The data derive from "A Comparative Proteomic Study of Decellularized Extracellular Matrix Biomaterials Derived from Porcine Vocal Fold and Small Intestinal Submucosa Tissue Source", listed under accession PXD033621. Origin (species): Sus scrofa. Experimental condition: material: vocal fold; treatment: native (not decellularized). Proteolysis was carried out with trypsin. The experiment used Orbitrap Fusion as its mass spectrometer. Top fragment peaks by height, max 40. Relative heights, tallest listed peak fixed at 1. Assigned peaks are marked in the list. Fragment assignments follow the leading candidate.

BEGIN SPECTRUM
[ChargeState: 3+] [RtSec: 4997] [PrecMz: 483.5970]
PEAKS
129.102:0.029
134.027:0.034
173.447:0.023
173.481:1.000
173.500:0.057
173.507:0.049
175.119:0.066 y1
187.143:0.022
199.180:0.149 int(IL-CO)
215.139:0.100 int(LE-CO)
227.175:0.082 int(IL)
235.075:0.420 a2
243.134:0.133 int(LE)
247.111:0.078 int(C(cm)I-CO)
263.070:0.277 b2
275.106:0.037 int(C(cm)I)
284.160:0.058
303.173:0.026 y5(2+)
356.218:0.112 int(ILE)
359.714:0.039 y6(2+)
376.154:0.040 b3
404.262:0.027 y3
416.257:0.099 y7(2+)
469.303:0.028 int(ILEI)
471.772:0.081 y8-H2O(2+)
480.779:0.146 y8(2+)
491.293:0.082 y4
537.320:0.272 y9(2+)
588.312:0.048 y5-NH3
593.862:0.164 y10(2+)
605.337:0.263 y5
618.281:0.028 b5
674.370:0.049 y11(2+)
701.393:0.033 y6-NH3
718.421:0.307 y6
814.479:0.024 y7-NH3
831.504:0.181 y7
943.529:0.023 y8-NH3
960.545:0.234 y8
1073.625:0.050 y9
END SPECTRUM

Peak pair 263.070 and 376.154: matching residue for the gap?
The interval measures 113.084 and matches leucine or isoleucine (L/I), residue mass 113.084.

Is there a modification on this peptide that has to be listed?
Yes, specifically carboxymethylation on C2.

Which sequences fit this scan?
* TC(cm)ILEILNSTKR (prob. 99%)

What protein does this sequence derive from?
Titin (A0A480SN35), residues 1507 to 1518; the same sequence is also encoded elsewhere (other genes: 3).

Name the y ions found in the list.
y1, y3, y4, y5, y6, y7, y8, y9, y10 and y11.

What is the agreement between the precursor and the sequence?
Theoretical m/z = 483.5974, thus error = -0.9 ppm.